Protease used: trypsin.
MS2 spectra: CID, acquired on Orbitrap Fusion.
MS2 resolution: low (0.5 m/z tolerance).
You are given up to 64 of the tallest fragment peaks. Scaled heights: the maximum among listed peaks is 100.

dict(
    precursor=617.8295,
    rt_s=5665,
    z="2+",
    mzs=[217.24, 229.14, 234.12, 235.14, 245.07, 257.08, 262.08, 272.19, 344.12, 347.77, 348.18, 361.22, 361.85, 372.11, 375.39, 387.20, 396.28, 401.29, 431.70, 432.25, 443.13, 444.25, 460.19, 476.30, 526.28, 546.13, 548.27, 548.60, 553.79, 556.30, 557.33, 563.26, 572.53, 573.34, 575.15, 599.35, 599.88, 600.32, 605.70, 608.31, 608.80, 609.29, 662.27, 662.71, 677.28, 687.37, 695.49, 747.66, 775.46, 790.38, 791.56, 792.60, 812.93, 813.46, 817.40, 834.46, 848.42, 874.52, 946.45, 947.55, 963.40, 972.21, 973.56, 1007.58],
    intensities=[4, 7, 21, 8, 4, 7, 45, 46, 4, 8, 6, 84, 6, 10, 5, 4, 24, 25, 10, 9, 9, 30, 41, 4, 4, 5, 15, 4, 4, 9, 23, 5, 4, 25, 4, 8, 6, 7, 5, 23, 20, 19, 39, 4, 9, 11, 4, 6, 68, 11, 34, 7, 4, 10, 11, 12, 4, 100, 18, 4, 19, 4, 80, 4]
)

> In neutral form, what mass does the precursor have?
Using (m/z − 1.00728) × 2, the mass is 1233.644 Da.

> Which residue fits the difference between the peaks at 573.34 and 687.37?
Delta = 114.03; match: asparagine (N) (residue mass 114.04).

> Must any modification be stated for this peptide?
No, nothing to report.

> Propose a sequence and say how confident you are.
NFVVINFEPR
Assignment confidence: very strong, 99%
Alternative assignments: none found

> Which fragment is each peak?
[(272.19, "y2"), (401.29, "y3"), (548.27, "y4"), (662.27, "y5"), (775.46, "y6"), (874.52, "y7"), (973.56, "y8"), (262.08, "b2"), (361.22, "b3"), (460.19, "b4"), (573.34, "b5"), (687.37, "b6"), (834.46, "b7"), (963.40, "b8"), (245.07, "b2-NH3"), (344.12, "b3-NH3"), (443.13, "b4-NH3"), (556.30, "b5-NH3"), (817.40, "b7-NH3"), (946.45, "b8-NH3"), (234.12, "a2"), (432.25, "a4"), (608.80, "precursor-H2O²⁺"), (947.55, "b8-NH3 M+1")]

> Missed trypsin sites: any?
There are none.

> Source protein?
Piwi domain-containing protein (AB1Y20_012159, A0AB34IMP5), residues 594 to 603; it is shared, with other genes numbering 1.

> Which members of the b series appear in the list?
b2, b3, b4, b5, b6, b7 and b8.

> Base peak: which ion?
m/z 874.52 is identified as y7, representing the last 7 residues (VINFEPR), charge 1+.